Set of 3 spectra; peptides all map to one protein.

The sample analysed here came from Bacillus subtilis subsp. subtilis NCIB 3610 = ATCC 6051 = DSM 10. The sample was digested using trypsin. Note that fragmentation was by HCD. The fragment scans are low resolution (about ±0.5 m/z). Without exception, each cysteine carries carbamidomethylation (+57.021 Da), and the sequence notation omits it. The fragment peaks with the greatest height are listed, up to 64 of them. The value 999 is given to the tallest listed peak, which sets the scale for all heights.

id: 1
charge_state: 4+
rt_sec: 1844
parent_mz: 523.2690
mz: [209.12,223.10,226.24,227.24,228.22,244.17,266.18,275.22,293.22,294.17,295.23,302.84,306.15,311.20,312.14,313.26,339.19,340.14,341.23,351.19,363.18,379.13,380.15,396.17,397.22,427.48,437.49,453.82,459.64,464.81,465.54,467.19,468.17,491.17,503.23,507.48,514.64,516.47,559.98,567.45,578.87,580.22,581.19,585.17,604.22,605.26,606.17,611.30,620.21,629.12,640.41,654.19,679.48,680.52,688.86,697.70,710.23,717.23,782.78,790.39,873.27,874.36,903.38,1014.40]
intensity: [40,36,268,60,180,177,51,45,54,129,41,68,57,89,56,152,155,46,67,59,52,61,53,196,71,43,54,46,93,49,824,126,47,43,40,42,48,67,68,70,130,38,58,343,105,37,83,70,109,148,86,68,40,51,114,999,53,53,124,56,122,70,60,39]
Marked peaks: 293.22 -> y2, 467.19 -> y4, 604.22 -> y5, 717.23 -> y6, 903.38 -> y8, 585.17 -> y10^2, 697.70 -> y12^2, 465.54 -> y12^3, 782.78 -> y14^2, 578.87 -> y16^3, 244.17 -> b2, 226.24 -> b2-18, 339.19 -> b3-18, 396.17 -> b4-18, 629.12 -> b12-18^2, 468.17 -> y4 13C, 605.26 -> y5 13C
Suggested sequence: ENLGLGIPQHQSVLHSSHH
Probability: 0.99
Runners-up: n/a

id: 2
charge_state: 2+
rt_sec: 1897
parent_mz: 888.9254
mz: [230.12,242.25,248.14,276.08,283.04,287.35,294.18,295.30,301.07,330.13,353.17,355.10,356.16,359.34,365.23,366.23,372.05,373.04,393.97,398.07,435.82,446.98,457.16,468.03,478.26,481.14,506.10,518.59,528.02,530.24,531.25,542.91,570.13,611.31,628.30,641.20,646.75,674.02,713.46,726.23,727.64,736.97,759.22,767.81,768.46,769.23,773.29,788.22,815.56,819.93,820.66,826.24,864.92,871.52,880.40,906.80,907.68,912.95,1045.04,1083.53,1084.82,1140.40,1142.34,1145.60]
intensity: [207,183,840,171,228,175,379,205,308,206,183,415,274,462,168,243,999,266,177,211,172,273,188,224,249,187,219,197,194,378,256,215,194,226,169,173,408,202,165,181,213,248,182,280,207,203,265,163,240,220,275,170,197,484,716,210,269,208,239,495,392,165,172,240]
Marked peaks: 248.14 -> y2, 506.10 -> y4, 820.66 -> y7, 1145.60 -> y10, 646.75 -> y11^2, 301.07 -> b3, 372.05 -> b4, 230.12 -> y2-18, 283.04 -> b3-18, 355.10 -> b4-17, 457.16 -> a5, 880.40 -> p-18^2, 373.04 -> b4 13C
Suggested sequence: NADAIFTHSNSLEETK
Probability: 0.99
Runners-up: n/a

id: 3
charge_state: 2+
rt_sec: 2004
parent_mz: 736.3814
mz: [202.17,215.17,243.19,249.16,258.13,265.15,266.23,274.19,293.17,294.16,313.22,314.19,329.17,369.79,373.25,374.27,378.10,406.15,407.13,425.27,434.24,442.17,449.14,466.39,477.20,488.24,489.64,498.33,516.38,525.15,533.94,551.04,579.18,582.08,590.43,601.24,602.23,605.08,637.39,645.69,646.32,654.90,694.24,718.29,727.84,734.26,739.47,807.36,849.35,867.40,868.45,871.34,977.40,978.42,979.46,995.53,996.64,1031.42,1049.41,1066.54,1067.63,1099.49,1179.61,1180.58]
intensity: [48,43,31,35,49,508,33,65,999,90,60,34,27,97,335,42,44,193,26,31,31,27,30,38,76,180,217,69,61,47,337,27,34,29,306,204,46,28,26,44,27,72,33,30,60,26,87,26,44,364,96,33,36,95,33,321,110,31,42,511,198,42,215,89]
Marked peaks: 274.19 -> y2, 373.25 -> y3, 488.24 -> y4, 601.24 -> y5, 369.79 -> y6^2, 867.40 -> y7, 434.24 -> y7^2, 995.53 -> y8, 498.33 -> y8^2, 1066.54 -> y9, 533.94 -> y9^2, 1179.61 -> y10, 590.43 -> y10^2, 654.90 -> y11^2, 293.17 -> b2, 406.15 -> b3, 477.20 -> b4, 734.26 -> b6, 871.34 -> b7, 1099.49 -> b9, 849.35 -> y7-18, 977.40 -> y8-18, 978.42 -> y8-17, 265.15 -> a2, 378.10 -> a3, 449.14 -> a4, 374.27 -> y3 13C, 407.13 -> b3 13C, 602.23 -> y5 13C, 868.45 -> y7 13C, 979.46 -> y8-17 13C, 996.64 -> y8 13C, 1067.63 -> y9 13C, 1180.58 -> y10 13C
Suggested sequence: YEIAQEHLDVVR
Probability: 0.99
Runners-up: n/a

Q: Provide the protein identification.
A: N-acetyl-S-alkylcysteine sulfoxide monooxygenase (cmoJ, O34974).

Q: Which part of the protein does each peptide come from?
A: YEIAQEHLDVVR (149-160), NADAIFTHSNSLEETK (230-245), ENLGLGIPQHQSVLHSSHH (424-442).

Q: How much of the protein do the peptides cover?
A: 11%, that is 47 of 442 residues.